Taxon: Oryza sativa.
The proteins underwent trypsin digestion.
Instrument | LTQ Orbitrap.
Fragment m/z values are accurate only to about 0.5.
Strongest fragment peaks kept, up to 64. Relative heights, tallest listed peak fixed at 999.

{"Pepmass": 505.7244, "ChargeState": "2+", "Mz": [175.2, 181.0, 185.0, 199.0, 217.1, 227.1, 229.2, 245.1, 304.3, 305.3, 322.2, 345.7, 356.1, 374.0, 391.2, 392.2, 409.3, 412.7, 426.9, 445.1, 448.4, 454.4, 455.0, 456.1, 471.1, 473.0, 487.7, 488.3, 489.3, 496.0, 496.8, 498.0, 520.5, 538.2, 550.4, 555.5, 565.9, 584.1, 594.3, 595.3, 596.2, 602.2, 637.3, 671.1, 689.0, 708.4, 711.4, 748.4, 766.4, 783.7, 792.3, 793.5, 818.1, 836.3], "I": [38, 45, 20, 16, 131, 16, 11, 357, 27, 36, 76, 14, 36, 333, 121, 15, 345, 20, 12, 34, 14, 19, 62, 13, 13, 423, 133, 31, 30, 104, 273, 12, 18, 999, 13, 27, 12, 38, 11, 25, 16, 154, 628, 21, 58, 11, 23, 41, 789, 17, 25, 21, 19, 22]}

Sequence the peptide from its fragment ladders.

The precursor is at m/z 505.7244, its charge is 2+, and its neutral mass is 1009.434 Da.

y ladder from the C-terminus, baseline water + proton = 19.018:
y1 175.2: +156.2 = R
y2 322.2: +147.0 = F
y3 409.3: +87.1 = S
y4 538.2: +128.9 = E
y5 637.3: +99.1 = V
y6 766.4: +129.1 = E
From the end of the y ladder to the whole peptide (MH+): 244.0 = a gap that may be D + E, or F + P, or L/I + M, or M(+15.99) + P (this step gives no order)

b ions, from the N-terminus, starting at a proton (1.007):
b2 245.1: +244.1 = a gap that may be D + E, or F + P, or L/I + M, or M(+15.99) + P (this step gives no order)
b3 374.0: +128.9 = E
b4 473.0: +99.0 = V
b5 602.2: +129.2 = E
b7 836.3: +234.1 = a gap that may be A + Y, or F + S, or H + P, or M(+15.99) + S (this step gives no order)
From the end of the b ladder to the whole peptide (MH+, less water): 156.1 = R

What the steps support is (244.1 Da)EVESFR; they leave the rest open.

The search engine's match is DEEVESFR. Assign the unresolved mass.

244.1 Da is DE, whose residues add up to 244.070.
Its calculated mass is 1009.435 Da, and the precursor gives 1009.434.

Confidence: 99%
Peak identities:
| m/z | ion |
|---|---|
| 175.2 | y1 |
| 217.1 | a2 |
| 245.1 | b2 |
| 304.3 | y2-H2O |
| 322.2 | y2 |
| 356.1 | b3-H2O |
| 374.0 | b3 |
| 391.2 | y3-H2O |
| 409.3 | y3 |
| 445.1 | a4 |
| 473.0 | b4 |
| 496.8 | prec-H2O++ |
| 538.2 | y4 |
| 584.1 | b5-H2O |
| 602.2 | b5 |
| 637.3 | y5 |
| 671.1 | b6-H2O |
| 748.4 | y6-H2O |
| 766.4 | y6 |
| 836.3 | b7 |